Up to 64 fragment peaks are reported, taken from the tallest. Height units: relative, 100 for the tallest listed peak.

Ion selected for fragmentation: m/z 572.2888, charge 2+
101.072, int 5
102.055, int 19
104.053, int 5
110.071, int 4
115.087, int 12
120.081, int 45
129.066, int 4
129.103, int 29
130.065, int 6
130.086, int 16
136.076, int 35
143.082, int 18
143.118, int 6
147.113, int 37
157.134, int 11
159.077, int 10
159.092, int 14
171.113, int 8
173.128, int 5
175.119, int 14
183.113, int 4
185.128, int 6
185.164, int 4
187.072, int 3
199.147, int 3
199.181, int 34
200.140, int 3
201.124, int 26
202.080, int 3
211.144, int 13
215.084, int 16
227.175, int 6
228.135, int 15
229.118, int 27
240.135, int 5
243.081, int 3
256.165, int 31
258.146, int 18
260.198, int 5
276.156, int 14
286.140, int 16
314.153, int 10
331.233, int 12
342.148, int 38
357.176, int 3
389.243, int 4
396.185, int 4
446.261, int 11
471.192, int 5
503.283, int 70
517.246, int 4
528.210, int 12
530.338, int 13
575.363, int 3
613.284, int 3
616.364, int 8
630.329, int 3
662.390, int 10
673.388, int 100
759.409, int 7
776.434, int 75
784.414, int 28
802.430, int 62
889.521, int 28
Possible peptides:
#1 C[Pyro-carbamidomethyl]VVEGIGGLEK | 75%
Neutral mass: 1142.563 Da
Matched peaks: 102.055: imm. E, 129.103: y1-H2O, 130.086: y1-NH3, 143.118: internal GI-CO, 147.113: y1, 159.077: internal EG-CO, 171.113: internal GI, 187.072: internal EG, 201.124: internal VE-CO, 215.084: a2, 228.135: internal GIG, 229.118: internal VE, 243.081: b2, 258.146: y2-H2O, 276.156: y2, 286.140: internal VEG, 314.153: a3, 342.148: b3, 357.176: internal EGIG, 389.243: y3, 446.261: y4, 471.192: b4, 503.283: y5, 528.210: b5, 616.364: y6, 673.388: y7, 784.414: y8-H2O, 802.430: y8

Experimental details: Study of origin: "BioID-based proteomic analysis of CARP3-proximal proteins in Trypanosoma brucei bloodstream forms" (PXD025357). The specimen is from Trypanosoma brucei. Experimental condition: material: cells; time: bloodstream form. The digesting enzyme was trypsin. Recorded on Q Exactive. The peak lists were processed by MaxQuant, which moves fragments of known charge to their 1+ m/z.